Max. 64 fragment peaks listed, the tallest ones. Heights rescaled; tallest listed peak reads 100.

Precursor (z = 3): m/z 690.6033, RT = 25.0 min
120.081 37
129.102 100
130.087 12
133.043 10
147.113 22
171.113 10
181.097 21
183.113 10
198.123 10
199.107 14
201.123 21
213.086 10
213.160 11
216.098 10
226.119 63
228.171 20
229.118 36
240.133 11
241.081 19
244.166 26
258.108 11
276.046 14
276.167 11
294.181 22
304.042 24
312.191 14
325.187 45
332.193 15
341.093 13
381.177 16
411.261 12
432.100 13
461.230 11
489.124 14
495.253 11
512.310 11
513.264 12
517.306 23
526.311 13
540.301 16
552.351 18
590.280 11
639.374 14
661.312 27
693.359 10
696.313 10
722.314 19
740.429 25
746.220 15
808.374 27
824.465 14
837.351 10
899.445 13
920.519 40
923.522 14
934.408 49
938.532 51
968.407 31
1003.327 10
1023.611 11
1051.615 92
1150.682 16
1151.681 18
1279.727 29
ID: C(cam)C(cam)Q(-nh3)GQEQEVC(cam)FAEEGQK, favoured; or C(cam)C(cam)QGQ(-nh3)EQEVC(cam)FAEEGQK, outside chance
Too few site-determining ions to place the modification firmly.
Peak identities (first sequence): 147.113 (y(1)); 332.193 (y(3)); 461.230 (y(4)); 590.280 (y(5)); 661.312 (y(6)); 808.374 (y(7)); 968.407 (y(8)); 432.100 (b(3)); 489.124 (b(4)); 746.220 (b(6)); 1003.327 (b(8)); 129.102 (y(1)-H2O); 130.087 (y(1)-NH3); 133.043 (a(1)); 120.081 (F immonium)

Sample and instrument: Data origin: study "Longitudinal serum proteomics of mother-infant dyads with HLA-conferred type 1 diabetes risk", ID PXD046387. Derived from Homo sapiens. Serum proteomes were profiled longitudinally in mother-infant dyads with HLA-conferred type 1 diabetes susceptibility, where infants were weaned to extensively hydrolyzed or regular infant formula. Maternal samples were taken in pregnancy, at delivery and postpartum, and infant samples from cord blood onward, to study feeding effects, dyad correlations and perinatal and age-related changes. Conditions of this sample: material: cord blood serum; clinical group: HLA-conferred type 1 diabetes risk; time: birth. Peptides were generated by digestion with trypsin. Which instrument and fragmentation? Q Exactive HF and HCD.